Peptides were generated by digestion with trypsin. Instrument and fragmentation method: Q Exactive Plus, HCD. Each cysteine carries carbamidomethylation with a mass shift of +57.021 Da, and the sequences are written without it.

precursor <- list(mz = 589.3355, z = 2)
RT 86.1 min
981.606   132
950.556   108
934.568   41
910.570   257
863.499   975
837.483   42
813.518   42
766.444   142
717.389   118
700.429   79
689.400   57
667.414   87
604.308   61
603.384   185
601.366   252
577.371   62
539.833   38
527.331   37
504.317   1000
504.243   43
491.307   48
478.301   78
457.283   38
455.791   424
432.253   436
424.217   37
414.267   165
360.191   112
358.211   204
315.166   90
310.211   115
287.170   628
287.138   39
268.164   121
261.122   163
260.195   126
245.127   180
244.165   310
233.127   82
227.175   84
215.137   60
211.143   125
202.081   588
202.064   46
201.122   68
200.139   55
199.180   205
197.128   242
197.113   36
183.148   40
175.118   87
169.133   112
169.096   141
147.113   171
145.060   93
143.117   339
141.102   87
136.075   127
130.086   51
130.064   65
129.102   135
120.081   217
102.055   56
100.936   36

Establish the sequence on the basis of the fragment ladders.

A precursor at m/z 589.3355 with charge 2+ means a neutral mass of 1176.656 Da.

Reading from the C-terminal end, the y series starts at water plus a proton (19.018):
y1 147.113: +128.095 = K
y2 260.195: +113.082 = L/I
y4 504.317: +244.122 = a gap that fits F + P, or L/I + M (order open)
y5 603.384: +99.067 = V
y6 766.444: +163.060 = Y
y7 863.499: +97.055 = P
From the end of the y ladder to the whole peptide (MH+): 314.16 = a gap that fits K + W (order open)

Take a proton (1.007) as the start and read the b series from the N-terminus:
b2 145.060: +144.053 = a gap that fits G + S (order open)
b3 202.081: +57.021 = G
b4 315.166: +113.085 = L/I

These singly charged ions give only part of the sequence: (144.053 Da)GLPYV(244.122 Da)LK. I and L are not distinguished.

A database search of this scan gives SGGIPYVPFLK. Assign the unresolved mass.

- SG: calculated 144.053, observed 144.053
- PF: calculated 244.121, observed 244.122
The whole peptide comes to 1176.654 Da, against 1176.656 measured.

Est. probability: 99%
Peak identities: imm F (120.081) | y1-H2O (129.102) | y1-NH3 (130.086) | imm Y (136.075) | b2 (145.060) | y1 (147.113) | internal-VP-CO (169.133) | internal-IP-CO (183.148) | internal-VP (197.128) | b3 (202.081) | internal-IP (211.143) | internal-PY-CO (233.127) | internal-PF (245.127) | y2 (260.195) | internal-PY (261.122) | internal-GIP (268.164) | a4 (287.170) | b4 (315.166) | internal-PFL (358.211) | internal-PYV (360.191) | y7^2+ (432.253) | y4 (504.317) | y5 (603.384) | internal-PYVPF (604.308) | y6 (766.444) | y7 (863.499)